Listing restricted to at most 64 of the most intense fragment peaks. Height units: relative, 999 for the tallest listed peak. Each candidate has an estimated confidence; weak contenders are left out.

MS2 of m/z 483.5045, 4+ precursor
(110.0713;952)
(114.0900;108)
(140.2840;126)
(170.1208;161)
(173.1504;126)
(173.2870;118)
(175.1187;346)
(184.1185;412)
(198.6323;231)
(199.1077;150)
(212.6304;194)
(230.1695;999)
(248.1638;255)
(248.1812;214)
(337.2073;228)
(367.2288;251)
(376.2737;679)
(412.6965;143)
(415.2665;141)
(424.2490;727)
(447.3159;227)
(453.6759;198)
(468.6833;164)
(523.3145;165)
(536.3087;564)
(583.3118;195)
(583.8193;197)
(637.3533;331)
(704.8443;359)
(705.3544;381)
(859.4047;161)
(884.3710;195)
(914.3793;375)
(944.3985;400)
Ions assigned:
376.2737: y1
536.3087: y2
637.3533: y3
704.8443: y9++
367.2288: b1
184.1185: b1++
424.2490: b2
212.6304: b2++
523.3145: b3
583.3118: b8++
110.0713: imm. H
230.1695: cleaved tag
Candidate: (+229.16)-HGVTC(+57.02)RPQETC(+57.02)K(+229.16), 0.99
Elemental formula: C74[13C]8H137N23[15N]2O24S2
Mass error: -1.5 ppm
Backbone bonds with an ion: 7 of 11
Protein: IgGFc-binding protein (FCGBP, Q9Y6R7)
Residues the ladder does not order: T4-Q8

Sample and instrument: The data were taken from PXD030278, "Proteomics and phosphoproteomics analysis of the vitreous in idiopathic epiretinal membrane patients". Sample: Homo sapiens. Conditions of this sample: material: vitreous humor. Digested with trypsin. Instrument = Orbitrap Exploris 480; fragmentation = HCD.